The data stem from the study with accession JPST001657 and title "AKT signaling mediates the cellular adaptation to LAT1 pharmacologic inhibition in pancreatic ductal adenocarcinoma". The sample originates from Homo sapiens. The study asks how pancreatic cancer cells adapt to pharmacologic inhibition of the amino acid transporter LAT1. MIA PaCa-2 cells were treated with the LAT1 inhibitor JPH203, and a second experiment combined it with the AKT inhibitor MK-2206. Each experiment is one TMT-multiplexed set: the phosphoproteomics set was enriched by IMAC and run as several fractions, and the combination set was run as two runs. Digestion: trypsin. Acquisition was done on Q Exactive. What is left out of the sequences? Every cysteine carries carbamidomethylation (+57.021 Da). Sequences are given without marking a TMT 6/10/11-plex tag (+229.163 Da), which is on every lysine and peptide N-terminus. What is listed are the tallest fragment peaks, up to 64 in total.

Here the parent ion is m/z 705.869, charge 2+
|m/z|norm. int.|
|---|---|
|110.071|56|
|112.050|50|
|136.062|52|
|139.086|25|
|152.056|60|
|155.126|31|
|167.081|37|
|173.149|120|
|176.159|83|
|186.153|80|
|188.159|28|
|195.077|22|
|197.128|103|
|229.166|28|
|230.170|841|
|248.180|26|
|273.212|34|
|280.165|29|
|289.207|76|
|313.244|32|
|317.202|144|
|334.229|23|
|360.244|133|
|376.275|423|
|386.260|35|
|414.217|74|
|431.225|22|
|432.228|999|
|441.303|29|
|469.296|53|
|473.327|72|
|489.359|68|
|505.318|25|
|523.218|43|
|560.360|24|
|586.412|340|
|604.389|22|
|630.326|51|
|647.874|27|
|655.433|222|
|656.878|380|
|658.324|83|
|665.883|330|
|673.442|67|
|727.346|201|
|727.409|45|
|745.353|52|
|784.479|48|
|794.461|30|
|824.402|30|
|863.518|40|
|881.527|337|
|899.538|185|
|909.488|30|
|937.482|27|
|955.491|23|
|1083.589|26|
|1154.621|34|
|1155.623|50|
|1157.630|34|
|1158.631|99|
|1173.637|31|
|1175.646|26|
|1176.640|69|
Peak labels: 376.275 = y1, 489.359 = y2, 586.412 = y3, 317.202 = b1, 432.228 = b2, 658.324 = b4, 655.433 = y4-H3PO4, 784.479 = y5-H3PO4, 881.527 = y6-H3PO4, 414.217 = b2-H2O, 727.346 = b5-H3PO4, 824.402 = b6-H3PO4, 937.482 = b7-H3PO4, 289.207 = a1, 630.326 = a4, 656.878 = precursor-H3PO4 2+, 230.170 = intact tag
Leading candidate: SDPES[Phospho]PIK
How sure: very high, 99%
Theoretical neutral mass: 1409.7209 Da
From protein: EH domain-binding protein 1 (EHBP1, Q8NDI1)
Species: Homo sapiens